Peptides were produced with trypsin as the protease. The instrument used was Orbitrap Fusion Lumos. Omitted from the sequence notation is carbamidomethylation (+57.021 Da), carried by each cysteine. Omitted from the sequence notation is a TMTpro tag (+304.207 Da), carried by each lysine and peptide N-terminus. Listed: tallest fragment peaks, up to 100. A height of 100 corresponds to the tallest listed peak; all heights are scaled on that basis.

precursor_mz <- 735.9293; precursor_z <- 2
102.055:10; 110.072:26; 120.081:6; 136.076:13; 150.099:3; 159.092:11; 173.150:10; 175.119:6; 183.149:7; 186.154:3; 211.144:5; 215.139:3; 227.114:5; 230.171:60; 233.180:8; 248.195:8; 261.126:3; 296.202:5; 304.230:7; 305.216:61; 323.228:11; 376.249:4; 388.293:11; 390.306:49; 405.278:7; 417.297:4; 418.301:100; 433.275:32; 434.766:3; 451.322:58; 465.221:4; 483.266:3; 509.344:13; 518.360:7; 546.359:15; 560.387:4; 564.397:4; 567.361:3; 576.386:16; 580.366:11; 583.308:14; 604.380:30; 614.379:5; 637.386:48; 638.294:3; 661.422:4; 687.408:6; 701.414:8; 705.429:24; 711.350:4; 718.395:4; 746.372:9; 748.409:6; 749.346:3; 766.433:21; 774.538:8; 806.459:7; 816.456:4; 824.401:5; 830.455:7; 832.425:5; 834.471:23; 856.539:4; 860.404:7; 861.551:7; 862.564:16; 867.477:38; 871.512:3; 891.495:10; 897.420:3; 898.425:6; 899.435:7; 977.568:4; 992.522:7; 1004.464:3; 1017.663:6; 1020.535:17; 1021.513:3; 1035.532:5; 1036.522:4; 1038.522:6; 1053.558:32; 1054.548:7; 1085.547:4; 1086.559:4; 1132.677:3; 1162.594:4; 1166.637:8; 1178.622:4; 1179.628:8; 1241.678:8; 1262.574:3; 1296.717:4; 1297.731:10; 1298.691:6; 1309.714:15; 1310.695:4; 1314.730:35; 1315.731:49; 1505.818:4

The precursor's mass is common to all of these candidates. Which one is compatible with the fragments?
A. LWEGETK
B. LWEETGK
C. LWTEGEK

Select C (LWTEGEK).

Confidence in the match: 99%
Labelled peaks: b1 at 418.30, whole tag at 305.22, y1 at 451.32, a1 at 390.31, y3 at 637.39, y5 at 867.48, y6 at 1053.56, b2 at 604.38, b3 at 705.43, b4 at 834.47, y4 at 766.43, b6 at 1020.54, a2 at 576.39, Imm-W at 159.09, y2 at 580.37, b5 at 891.50, Imm-E at 102.06, b4-H2O at 816.46, y6-NH3 at 1036.52